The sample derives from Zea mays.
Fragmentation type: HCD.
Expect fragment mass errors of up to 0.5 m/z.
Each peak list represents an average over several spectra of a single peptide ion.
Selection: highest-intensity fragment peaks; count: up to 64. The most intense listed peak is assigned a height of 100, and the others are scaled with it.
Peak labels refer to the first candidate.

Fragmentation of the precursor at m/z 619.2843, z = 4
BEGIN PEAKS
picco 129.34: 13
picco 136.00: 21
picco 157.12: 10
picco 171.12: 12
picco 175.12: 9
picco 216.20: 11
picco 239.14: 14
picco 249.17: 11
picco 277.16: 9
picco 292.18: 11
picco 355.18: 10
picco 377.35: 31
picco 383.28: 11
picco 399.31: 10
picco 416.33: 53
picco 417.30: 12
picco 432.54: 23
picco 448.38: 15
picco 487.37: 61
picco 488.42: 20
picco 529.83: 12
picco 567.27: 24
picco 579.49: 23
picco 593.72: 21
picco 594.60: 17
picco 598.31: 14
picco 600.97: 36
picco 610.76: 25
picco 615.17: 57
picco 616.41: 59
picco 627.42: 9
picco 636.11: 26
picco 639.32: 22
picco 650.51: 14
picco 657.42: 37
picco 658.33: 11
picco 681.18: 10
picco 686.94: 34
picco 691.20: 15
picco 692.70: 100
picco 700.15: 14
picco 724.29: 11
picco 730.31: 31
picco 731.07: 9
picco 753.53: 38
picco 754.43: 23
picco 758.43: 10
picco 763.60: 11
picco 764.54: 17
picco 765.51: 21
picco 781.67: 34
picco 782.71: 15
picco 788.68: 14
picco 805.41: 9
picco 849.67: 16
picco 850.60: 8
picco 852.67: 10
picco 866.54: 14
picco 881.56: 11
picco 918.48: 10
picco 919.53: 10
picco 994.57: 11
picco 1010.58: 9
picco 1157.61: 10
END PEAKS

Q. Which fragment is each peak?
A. y1 at 175.12, y4 at 416.33, y5 at 487.37, y6 at 616.41, y7 at 753.53, y7++ at 377.35, y8 at 881.56, y9 at 1010.58, y10 at 1157.61, y10++ at 579.49, y11++ at 636.11, y12++ at 700.15, y13++ at 781.67, y14+++ at 567.27, y15+++ at 600.97, y16+++ at 639.32, y17+++ at 692.70, y18+++ at 730.31, b2 at 216.20, b16++ at 994.57, y1-H2O at 157.12, y4-NH3 at 399.31, y6-H2O at 598.31, b4-NH3 at 383.28, b7-H2O at 758.43, b11-H2O++ at 650.51, b13-H2O++ at 788.68, b14-H2O++ at 852.67, precursor-H2O++++ at 615.17, immonium Y at 136.00, y4 iso1 at 417.30, y5 iso1 at 488.42, y7 iso1 at 754.43

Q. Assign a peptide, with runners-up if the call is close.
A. QSALC(+57.02)DTHYQIFEQHEAPGSR (firm, 99%)

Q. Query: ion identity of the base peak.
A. Ion: y17+++. m/z: 692.70. Corresponds to the last 17 residues (CDTHYQIFEQHEAPGSR), charge 3+.

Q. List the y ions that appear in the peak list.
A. y1, y4, y5, y6, y7, y8, y9, y10, y11, y12, y13, y14, y15, y16, y17 and y18.

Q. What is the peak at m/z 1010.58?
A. The m/z 1010.58 peak is y9, meaning the last 9 residues (EQHEAPGSR), charge 1+.